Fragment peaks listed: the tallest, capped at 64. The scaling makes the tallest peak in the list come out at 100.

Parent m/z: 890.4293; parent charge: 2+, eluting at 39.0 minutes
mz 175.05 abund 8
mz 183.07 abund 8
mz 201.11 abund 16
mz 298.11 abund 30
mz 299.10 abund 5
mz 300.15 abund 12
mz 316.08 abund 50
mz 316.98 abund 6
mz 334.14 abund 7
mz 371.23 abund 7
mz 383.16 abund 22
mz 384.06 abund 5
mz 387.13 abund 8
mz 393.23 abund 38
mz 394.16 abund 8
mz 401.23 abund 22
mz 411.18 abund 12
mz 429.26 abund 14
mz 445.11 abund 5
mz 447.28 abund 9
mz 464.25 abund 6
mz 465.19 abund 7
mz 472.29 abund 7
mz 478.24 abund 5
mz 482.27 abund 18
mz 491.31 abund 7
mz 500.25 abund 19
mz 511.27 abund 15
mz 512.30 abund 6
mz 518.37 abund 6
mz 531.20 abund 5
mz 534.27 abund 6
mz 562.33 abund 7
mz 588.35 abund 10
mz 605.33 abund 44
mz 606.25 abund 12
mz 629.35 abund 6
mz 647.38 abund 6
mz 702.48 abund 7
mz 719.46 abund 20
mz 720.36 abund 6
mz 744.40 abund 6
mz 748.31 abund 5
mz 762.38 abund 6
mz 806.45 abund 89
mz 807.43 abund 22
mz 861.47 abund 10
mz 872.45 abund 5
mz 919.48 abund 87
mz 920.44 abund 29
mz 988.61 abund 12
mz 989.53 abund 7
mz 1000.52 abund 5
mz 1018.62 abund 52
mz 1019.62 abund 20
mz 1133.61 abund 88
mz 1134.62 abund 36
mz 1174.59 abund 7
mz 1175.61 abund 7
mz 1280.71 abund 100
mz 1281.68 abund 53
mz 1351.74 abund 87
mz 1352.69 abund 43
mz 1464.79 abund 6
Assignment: EADIAFDVISNPDFAR, probability 0.99
Formula: C79H118N20O27; Theoretical neutral mass: 1778.8475 Da; Intensity explained: 86%; Cleavages seen: 12 of 15; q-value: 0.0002; Measured neutral mass: 1778.844 Da
Explained peaks:
mz,ion
175.05,y1
183.07,b2-18
201.11,b2
298.11,b3-18
316.08,b3
393.23,y3
394.16,y3 iso1
401.23,a4
411.18,b4-18
429.26,b4
472.29,a5
482.27,b5-18
491.31,y4-17
500.25,b5
588.35,y5-17
605.33,y5
606.25,y5 iso1
629.35,b6-18
647.38,b6
702.48,y6-17
719.46,y6
720.36,y6 iso1
744.40,b7-18
762.38,b7
806.45,y7
807.43,y7 iso1
861.47,b8
919.48,y8
920.44,y8 iso1
1000.52,y9-18
1018.62,y9
1019.62,y9 iso1
1133.61,y10
1134.62,y10 iso1
1175.61,b11
1280.71,y11
1281.68,y11 iso1
1351.74,y12
1352.69,y12 iso1
1464.79,y13

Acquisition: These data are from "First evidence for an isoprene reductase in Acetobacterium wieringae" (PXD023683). Sample details: organism: enrichment culture (Acetobacterium wieringae and Comamonas sp.); material: cells; medium: H2/bicarbonate minimal medium; treatment: no isoprene; time: 10 days. Proteins were cut into peptides with trypsin. Fragmentation by HCD; spectra measured on Orbitrap Fusion Lumos. Fragments were measured at unit resolution, so match them within 0.5 m/z.